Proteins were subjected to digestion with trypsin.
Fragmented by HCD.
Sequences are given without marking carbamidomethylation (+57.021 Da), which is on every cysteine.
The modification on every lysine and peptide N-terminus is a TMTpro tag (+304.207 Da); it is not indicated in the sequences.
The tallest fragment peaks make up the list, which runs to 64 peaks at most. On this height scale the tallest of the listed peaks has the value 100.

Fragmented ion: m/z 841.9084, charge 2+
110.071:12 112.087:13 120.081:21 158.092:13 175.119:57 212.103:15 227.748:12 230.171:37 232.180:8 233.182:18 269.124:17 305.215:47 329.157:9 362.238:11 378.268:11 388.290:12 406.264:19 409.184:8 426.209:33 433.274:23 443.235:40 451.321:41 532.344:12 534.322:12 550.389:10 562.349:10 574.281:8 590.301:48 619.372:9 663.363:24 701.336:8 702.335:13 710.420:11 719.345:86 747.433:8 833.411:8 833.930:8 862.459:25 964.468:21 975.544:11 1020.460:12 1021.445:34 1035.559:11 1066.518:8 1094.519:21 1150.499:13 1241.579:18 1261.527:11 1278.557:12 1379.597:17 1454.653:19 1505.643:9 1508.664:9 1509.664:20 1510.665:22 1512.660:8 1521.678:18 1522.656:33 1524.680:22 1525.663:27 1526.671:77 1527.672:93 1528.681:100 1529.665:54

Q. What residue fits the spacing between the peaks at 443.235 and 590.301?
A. The separation is 147.066, consistent with phenylalanine (F) at residue mass 147.068.

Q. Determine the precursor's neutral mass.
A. Subtract 1.00728 from the m/z and multiply the result by 2: 1681.802 Da.

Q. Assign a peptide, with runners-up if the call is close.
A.
1. TQEWDEFPNGR	almost certain

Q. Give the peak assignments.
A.
* 175.119 = y1
* 443.235 = y4
* 590.301 = y5
* 719.345 = y6
* 1020.460 = y8
* 406.264 = b1
* 534.322 = b2
* 663.363 = b3
* 964.468 = b5
* 158.092 = y1-17
* 329.157 = y3-17
* 426.209 = y4-17
* 701.336 = y6-18
* 409.184 = y7-17^2+
* 378.268 = a1
* 269.124 = PNG internal
* 112.087 = imm R-17
* 120.081 = imm F
* 305.215 = whole tag